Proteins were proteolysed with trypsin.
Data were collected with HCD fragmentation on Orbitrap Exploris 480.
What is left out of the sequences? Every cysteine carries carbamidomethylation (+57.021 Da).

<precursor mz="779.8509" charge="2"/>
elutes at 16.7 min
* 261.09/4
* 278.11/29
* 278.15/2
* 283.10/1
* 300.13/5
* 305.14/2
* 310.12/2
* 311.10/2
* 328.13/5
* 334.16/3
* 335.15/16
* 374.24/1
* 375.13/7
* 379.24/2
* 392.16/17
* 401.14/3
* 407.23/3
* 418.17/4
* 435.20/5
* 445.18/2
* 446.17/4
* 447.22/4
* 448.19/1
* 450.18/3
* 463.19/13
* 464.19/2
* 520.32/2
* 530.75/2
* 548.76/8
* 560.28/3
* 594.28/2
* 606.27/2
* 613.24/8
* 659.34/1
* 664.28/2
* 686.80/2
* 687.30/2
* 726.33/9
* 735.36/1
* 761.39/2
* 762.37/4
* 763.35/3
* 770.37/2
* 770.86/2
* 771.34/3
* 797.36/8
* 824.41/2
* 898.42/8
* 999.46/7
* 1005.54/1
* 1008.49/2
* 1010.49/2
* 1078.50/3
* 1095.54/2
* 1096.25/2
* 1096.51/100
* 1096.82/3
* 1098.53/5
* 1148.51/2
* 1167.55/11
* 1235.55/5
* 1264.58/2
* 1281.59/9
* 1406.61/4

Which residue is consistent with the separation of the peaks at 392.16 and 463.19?
Spacing 71.03 -> alanine (A), residue mass 71.04.

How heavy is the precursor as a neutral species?
1557.687 Da, the result of (m/z minus 1.00728) times 2.

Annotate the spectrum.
[(335.15, "y2"), (450.18, "y3"), (613.24, "y4"), (726.33, "y5"), (797.36, "y6"), (898.42, "y7"), (999.46, "y8"), (1096.51, "y9"), (548.76, "y9²⁺"), (1167.55, "y10"), (1281.59, "y11"), (278.11, "b2"), (392.16, "b3"), (463.19, "b4"), (1078.50, "y9-H2O"), (1264.58, "y11-NH3"), (261.09, "b2-NH3"), (375.13, "b3-NH3"), (445.18, "b4-H2O"), (446.17, "b4-NH3"), (435.20, "a4"), (770.86, "p-H2O²⁺"), (771.34, "p-NH3²⁺"), (300.13, "int NNA")]

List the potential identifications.
YNNAPTTALYDCR, 99%

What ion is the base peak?
The peak at m/z 1096.51 is y9: the last 9 residues (PTTALYDCR), charge 1+.